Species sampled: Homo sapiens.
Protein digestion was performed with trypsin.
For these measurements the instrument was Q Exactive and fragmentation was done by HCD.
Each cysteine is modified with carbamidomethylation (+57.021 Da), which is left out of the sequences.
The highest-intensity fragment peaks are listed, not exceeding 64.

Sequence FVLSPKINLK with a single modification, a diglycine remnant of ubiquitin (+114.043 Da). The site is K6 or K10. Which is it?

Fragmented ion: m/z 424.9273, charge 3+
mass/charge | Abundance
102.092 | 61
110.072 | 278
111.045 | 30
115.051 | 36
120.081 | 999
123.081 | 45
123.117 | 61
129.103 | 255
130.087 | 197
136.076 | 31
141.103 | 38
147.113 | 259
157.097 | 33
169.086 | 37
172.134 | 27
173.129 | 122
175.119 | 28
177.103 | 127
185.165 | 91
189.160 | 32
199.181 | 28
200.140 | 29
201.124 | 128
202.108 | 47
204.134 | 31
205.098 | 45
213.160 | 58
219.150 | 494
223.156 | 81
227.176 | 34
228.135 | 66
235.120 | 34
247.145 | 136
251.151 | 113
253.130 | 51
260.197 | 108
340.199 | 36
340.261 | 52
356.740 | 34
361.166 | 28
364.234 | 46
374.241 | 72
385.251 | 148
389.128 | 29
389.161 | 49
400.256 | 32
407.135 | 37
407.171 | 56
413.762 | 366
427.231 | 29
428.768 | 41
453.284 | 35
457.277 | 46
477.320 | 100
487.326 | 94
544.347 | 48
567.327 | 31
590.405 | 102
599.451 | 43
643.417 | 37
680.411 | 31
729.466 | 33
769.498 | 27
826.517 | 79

ion(s): y1 at 147.113, y2 at 260.197 and y4 at 487.326 | fits: K6 | does not fit: K10. It is on K6, making the peptide FVLSPK(+114.04)INLK.

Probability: 0.99
Peak annotations: immonium F (120.08); y1-H2O (129.10); y1-NH3 (130.09); y1 (147.11); internal LS-CO (173.13); internal VL-CO (185.17); internal IN-CO (200.14); internal LS (201.12); internal VL (213.16); a2 (219.15); internal IN (228.14); b2 (247.15); y2 (260.20); internal PK(+114.04) (340.20); y3 (374.24); y6++ (413.76); internal SPK(+114.04) (427.23); internal PK(+114.04)I (453.28); y7++ (457.28); y4 (487.33); internal PK(+114.04)IN (567.33); internal PK(+114.04)INL (680.41); y5 (729.47); y6 (826.52)
Probable second peptide in the scan: HLILLIK, charge 2, m/z 425.30; its peaks: b2 (251.15); b3 (364.23); b4 (477.32); b5 (590.41); y5 (599.45)